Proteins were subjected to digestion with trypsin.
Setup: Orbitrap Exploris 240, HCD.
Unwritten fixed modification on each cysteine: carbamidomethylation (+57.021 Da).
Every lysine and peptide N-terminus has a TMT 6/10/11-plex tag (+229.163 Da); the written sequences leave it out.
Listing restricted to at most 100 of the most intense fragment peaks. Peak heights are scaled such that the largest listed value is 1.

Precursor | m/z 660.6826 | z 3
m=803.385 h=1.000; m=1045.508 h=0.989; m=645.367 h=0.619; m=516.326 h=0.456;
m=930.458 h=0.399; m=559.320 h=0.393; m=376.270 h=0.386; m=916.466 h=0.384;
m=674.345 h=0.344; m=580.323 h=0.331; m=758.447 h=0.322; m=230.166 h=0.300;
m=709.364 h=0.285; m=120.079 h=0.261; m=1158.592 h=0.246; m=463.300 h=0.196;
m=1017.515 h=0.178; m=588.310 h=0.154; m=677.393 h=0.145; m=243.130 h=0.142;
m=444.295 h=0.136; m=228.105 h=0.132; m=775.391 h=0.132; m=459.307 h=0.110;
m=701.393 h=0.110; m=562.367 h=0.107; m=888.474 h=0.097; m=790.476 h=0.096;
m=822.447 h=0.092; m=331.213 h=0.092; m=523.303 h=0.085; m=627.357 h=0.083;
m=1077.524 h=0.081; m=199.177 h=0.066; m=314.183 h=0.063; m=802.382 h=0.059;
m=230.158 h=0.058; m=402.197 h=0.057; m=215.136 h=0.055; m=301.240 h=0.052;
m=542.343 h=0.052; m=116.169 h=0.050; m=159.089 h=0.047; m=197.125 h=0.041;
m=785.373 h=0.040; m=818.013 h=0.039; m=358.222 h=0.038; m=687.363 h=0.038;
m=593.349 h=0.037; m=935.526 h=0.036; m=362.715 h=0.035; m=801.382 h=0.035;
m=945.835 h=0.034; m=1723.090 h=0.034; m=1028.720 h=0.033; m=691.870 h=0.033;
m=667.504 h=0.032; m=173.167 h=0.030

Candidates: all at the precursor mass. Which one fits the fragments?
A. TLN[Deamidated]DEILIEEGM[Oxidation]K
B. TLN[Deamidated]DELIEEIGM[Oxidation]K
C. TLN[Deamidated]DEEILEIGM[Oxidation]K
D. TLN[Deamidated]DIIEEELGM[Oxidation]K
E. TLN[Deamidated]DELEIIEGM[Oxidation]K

Choose E, TLN[Deamidated]DELEIIEGM[Oxidation]K.

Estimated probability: 99%
Fragment matches: 376.270 y1 | 523.303 y2 | 580.323 y3 | 709.364 y4 | 822.447 y5 | 935.526 y6 | 331.213 b1 | 444.295 b2 | 559.320 b3 | 674.345 b4 | 803.385 b5 | 916.466 b6 | 1045.508 b7 | 1158.592 b8 | 459.307 y2-CH4SO | 516.326 y3-CH4SO | 645.367 y4-CH4SO | 758.447 y5-CH4SO | 785.373 b5-H2O | 775.391 a5 | 888.474 a6 | 1017.515 a7 | 215.136 int EL-CO | 243.130 int EL | 230.166 intact tag